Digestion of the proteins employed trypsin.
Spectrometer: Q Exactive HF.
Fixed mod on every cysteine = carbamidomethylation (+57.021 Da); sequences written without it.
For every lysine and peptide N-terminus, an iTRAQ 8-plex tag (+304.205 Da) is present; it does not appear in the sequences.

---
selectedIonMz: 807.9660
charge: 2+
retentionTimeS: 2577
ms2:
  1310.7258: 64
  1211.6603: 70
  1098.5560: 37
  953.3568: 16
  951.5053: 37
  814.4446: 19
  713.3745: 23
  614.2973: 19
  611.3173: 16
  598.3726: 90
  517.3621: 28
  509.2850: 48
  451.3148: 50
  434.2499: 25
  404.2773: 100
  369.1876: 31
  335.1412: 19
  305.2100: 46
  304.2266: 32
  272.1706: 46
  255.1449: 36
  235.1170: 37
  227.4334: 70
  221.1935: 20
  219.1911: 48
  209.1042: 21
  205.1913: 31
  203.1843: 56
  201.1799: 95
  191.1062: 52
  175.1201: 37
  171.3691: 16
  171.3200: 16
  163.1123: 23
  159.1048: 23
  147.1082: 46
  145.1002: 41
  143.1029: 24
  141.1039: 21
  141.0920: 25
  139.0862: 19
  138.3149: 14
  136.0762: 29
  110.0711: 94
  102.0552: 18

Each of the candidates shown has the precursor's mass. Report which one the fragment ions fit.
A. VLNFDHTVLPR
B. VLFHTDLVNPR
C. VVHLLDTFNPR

Choice B (VLFHTDLVNPR). Matched b and y fragment ions: 6 for A, 10 for B and 4 for C.

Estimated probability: 99%
Assigned peaks: 175.1201 y1, 272.1706 y2, 598.3726 y5, 814.4446 y7, 951.5053 y8, 1098.5560 y9, 1211.6603 y10, 404.2773 b1, 517.3621 b2, 509.2850 b6 2+, 255.1449 y2-NH3, 369.1876 y3-NH3, 110.0711 H immonium, 305.2100 cleaved tag